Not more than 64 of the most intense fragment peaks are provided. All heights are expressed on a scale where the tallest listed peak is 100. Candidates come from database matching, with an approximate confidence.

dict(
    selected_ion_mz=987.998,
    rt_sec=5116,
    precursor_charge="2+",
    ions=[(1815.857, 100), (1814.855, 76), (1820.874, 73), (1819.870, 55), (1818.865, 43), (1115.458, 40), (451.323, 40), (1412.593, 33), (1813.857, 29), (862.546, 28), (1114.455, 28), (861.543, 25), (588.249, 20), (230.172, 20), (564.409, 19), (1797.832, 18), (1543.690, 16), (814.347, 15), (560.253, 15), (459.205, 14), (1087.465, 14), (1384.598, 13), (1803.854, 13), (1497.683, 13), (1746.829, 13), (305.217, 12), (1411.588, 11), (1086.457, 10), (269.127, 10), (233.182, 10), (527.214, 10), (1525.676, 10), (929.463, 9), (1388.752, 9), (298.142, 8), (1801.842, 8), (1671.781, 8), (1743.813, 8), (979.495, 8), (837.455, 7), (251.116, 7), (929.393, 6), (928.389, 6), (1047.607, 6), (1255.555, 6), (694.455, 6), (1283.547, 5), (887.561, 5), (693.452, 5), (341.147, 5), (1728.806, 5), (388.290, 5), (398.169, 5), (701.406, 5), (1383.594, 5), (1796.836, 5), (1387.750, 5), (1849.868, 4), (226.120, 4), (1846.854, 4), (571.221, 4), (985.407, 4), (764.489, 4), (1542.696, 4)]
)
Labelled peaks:
mz,ion
451.323,y1
564.409,y2
693.452,y3
764.489,y4
861.543,y5
1047.607,y7
1387.750,y10
459.205,b3
588.249,b4
814.347,b6
928.389,b7
985.407,b8
1114.455,b9
1411.588,b12
571.221,b4-17
560.253,a4
1086.457,a9
1383.594,a12
298.142,int. EPA
341.147,int. PEN
398.169,int. PENG
527.214,int. PENGE
305.217,intact tag
929.393,b7 M+1
Sequence: (ac)-MEREPENGEPAEIK(tmtpro)
Probability correct: 99%
Next best: none in contention
Modified residues: acetylation on the N-terminus and a TMTpro tag on K14; Theoretical neutral mass: 1973.9689 Da; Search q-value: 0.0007; Species: Mus musculus

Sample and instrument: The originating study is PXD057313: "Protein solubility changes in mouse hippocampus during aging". Sample: Mus musculus. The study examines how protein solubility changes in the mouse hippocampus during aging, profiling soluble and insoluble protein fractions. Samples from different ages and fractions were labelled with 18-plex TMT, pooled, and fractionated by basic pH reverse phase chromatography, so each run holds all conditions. The proteins were cleaved with trypsin. These are HCD spectra acquired on Orbitrap Exploris 480.